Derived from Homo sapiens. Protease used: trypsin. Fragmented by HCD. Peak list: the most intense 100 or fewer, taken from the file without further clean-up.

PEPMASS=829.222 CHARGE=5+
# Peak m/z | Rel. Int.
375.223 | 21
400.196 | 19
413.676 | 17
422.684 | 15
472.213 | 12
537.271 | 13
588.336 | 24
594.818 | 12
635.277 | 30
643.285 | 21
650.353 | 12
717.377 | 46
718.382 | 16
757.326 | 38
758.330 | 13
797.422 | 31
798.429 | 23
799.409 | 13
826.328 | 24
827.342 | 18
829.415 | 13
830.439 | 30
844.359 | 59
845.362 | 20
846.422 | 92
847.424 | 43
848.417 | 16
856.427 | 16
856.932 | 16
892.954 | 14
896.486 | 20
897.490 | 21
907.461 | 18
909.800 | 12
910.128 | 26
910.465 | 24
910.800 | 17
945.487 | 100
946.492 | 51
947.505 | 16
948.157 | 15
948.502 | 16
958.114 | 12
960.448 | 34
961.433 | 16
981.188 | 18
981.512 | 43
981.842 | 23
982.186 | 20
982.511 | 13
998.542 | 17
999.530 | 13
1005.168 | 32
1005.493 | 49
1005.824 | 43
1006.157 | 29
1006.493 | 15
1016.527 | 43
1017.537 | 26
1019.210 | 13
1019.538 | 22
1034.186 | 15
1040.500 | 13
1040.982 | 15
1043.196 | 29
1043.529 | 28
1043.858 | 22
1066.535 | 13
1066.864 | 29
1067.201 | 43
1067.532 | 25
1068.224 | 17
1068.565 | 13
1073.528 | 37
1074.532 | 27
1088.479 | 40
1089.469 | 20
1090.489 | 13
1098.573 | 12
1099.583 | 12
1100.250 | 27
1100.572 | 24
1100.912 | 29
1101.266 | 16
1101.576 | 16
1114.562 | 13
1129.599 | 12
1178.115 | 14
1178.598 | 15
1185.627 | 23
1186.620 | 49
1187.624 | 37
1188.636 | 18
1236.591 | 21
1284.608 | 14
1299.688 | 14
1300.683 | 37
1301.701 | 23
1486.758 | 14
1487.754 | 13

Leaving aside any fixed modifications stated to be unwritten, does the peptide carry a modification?
None.

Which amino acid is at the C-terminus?
Lysine, written K.

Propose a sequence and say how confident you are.
VHYENNSPFLTITSMTRVIEVSHWGNIAVEENVDLK
Estimated confidence: 0.99

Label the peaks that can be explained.
945.49 -> y8; 846.42 -> y7; 844.36 -> b7; 946.49 -> y8 isotope; 1005.49 -> b26^3 isotope; 717.38 -> y6; 1016.53 -> y9; 847.42 -> y7 isotope; 1005.82 -> b26^3 2nd isotope; 1067.20 -> b28^3 2nd isotope; 1088.48 -> b9; 757.33 -> b6; 1300.68 -> y12; 1005.17 -> b26^3; 1066.86 -> b28^3 isotope; 1006.16 -> b26^3 3rd isotope; 1100.25 -> y29^3; 910.13 -> y24^3 isotope; 1017.54 -> y9 isotope; 1067.53 -> b28^3 3rd isotope; 588.34 -> y5; 910.47 -> y24^3 2nd isotope; 643.29 -> b5; 375.22 -> y3; 845.36 -> b7 isotope; 400.20 -> b3; 981.19 -> y26^3; 827.34 -> b7-NH3; 413.68 -> b7-H2O^2; 910.80 -> y24^3 3rd isotope; 718.38 -> y6 isotope; 422.68 -> b7^2; 1284.61 -> b11-H2O; 1486.76 -> y13; 1066.54 -> b28^3; 758.33 -> b6 isotope; 1487.75 -> y13 isotope; 909.80 -> y24^3; 1129.60 -> y10